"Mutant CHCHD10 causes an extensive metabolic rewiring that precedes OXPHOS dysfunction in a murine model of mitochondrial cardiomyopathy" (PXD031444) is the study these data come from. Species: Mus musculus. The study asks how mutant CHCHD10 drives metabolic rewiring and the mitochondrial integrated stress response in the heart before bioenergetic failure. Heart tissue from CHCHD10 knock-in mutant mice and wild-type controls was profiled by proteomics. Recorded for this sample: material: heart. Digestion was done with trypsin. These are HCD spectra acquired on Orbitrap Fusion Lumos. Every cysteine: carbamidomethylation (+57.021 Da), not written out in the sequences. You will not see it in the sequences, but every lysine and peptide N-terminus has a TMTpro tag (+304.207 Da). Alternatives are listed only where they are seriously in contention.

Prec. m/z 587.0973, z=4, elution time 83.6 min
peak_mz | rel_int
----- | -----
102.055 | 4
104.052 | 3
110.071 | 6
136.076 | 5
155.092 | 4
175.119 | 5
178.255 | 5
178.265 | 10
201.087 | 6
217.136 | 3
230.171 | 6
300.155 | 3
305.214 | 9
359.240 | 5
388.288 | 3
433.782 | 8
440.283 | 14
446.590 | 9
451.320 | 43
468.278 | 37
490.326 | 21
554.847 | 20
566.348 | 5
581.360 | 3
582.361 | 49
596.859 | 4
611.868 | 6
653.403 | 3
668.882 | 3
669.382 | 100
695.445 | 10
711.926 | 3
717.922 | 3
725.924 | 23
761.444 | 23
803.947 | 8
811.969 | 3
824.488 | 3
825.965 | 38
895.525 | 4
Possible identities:
  EKLENDIAEIMK - firm, 99%
Modified residues: only the fixed ones | Chemical formula: C85[13C]21H180N18[15N]6O31S | Monoisotopic mass: 2344.3494 Da | Error: +4.6 ppm | Protein match: CAP-Gly domain-containing linker protein 1 (Clip1, Q922J3) | Species: Mus musculus | Precursor neutral mass: 2344.360 Da
Ions assigned: b6++ = 669.38; y2+ = 582.36; y1+ = 451.32; b9++ = 825.97; b8++ = 761.44; b7++ = 725.92; b3++ = 490.33; b4++ = 554.85; y3+ = 695.45; intact tag = 305.21; b2++ = 433.78; internal AE = 201.09; b5++ = 611.87; y5+ = 895.53; imm E = 102.06; y4+ = 824.49; internal DIA = 300.16; imm M = 104.05